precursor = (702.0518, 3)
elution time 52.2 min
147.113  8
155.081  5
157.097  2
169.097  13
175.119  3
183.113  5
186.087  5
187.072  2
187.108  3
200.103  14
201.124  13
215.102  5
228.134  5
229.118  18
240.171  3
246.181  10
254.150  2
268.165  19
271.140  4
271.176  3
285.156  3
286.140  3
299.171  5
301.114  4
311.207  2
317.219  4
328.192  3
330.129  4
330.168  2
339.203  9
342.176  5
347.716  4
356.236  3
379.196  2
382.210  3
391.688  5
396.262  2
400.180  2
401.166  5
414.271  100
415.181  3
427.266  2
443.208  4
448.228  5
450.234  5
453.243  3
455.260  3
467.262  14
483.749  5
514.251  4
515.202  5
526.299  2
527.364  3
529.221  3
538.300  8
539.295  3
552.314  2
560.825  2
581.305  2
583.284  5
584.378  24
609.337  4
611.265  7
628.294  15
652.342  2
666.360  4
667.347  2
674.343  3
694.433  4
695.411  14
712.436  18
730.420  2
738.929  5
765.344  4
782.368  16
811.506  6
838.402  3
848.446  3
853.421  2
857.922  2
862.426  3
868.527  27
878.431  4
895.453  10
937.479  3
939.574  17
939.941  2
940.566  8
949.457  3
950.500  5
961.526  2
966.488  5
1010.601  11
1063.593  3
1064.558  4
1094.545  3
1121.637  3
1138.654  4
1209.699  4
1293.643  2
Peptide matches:
#1 IDVDANPGLAQAAGVQGIPAVK	confident, 99%
Formula: C92H154N26O30; Monoisotopic mass: 2103.1324 Da; Precursor error: +0.5 ppm; Backbone bonds with an ion: 15 of 21; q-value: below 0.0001; Protein: Thioredoxin (FRAAL5903, Q0RDE1); Position in protein: 73-94; Species: Frankia alni; Observed mass: 2103.134 Da; Order taken from the database: I1-D2, V3-A5, P7-G8, G17-I18
Interpreted peaks: 147.113 y1 | 246.181 y2 | 317.219 y3 | 414.271 y4 | 584.378 y6 | 712.436 y7 | 811.506 y8 | 868.527 y9 | 1010.601 y11 | 1138.654 y12 | 1209.699 y13 | 738.929 y16++ | 229.118 b2 | 514.251 b5 | 628.294 b6 | 782.368 b8 | 895.453 b9 | 966.488 b10 | 1094.545 b11 | 1293.643 b14 | 396.262 y4-H2O | 695.411 y7-NH3 | 1121.637 y12-NH3 | 730.420 y16-NH3++ | 611.265 b6-NH3 | 765.344 b8-NH3 | 878.431 b9-NH3 | 949.457 b10-NH3 | 201.124 a2 | 155.081 PG internal | 157.097 GV internal | 169.097 PA internal | 186.087 AN internal | 187.072 DA internal | 187.108 DV-CO internal | 200.103 AQ internal | 215.102 DV internal | 228.134 VQ internal | 268.165 PGL internal | 271.140 AQA internal | 285.156 GVQ internal | 286.140 VDA internal | 299.171 QGI internal | 301.114 DAN internal | 330.129 DVD internal | 339.203 PGLA internal | 342.176 AQAA internal | 382.210 NPGL internal | 400.180 VDAN internal | 401.166 DVDA internal | 467.262 PGLAQ internal | 538.300 PGLAQA internal

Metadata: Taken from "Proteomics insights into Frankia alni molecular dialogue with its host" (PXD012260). The sample was sourced from Frankia alni ACN14a. Sample conditions: strain: ACN14a. Protease used: trypsin. Spectra from Q Exactive.